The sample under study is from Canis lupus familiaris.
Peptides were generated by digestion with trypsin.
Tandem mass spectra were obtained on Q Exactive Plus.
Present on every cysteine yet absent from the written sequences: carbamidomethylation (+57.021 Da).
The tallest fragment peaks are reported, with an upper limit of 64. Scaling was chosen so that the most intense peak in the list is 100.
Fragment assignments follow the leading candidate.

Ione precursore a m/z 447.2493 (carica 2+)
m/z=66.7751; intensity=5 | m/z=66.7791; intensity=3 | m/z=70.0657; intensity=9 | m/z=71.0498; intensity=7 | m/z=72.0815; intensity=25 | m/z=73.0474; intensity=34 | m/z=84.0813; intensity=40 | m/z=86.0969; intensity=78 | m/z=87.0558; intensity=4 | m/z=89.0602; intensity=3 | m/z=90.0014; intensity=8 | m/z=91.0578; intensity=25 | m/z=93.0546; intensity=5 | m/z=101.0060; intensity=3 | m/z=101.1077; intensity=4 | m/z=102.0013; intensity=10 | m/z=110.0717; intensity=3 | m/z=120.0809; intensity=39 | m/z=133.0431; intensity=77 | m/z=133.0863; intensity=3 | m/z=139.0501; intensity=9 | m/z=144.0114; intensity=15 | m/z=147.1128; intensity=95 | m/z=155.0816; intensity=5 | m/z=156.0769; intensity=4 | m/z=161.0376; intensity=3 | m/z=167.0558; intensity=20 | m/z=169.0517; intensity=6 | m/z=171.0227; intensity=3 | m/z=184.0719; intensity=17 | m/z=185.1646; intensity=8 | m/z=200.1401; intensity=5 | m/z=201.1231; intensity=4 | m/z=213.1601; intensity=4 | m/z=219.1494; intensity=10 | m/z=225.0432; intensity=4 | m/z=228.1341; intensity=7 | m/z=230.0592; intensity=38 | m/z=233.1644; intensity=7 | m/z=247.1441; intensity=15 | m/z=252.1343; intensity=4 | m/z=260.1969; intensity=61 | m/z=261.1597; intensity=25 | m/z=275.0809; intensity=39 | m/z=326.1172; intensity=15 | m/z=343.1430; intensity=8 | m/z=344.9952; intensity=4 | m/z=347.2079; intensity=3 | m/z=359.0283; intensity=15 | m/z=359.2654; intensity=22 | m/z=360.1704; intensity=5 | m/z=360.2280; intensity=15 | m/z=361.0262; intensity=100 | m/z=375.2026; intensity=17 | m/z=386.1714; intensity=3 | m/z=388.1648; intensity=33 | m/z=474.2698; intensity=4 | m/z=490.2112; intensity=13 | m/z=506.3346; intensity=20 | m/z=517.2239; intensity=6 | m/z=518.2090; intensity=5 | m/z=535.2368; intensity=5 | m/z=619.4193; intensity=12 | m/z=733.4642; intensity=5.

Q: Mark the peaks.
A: 147.1128 [y1 +K], 260.1969 [y2 +L], 359.2654 [y3 +V], 506.3346 [y4 +F], 619.4193 [y5 +L], 733.4642 [y6 +N], 275.0809 [b2 +CN], 388.1648 [b3 +L], 535.2368 [b4 +F], 517.2239 [b4-H2O], 518.2090 [b4-NH3], 133.0431 [a1], 360.1704 [a3], 185.1646 [int VL-CO], 200.1401 [int NL-CO], 213.1601 [int VL], 219.1494 [int FV-CO], 228.1341 [int NL], 233.1644 [int LF-CO], 247.1441 [int FV], 261.1597 [int LF], 360.2280 [int LFV], 375.2026 [int NLF], 474.2698 [int NLFV], 72.0815 [imm V], 84.0813 [imm K-NH3], 86.0969 [imm L/I], 87.0558 [imm N], 101.1077 [imm K], 120.0809 [imm F]

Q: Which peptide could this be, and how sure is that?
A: CNLFVLK (near certain)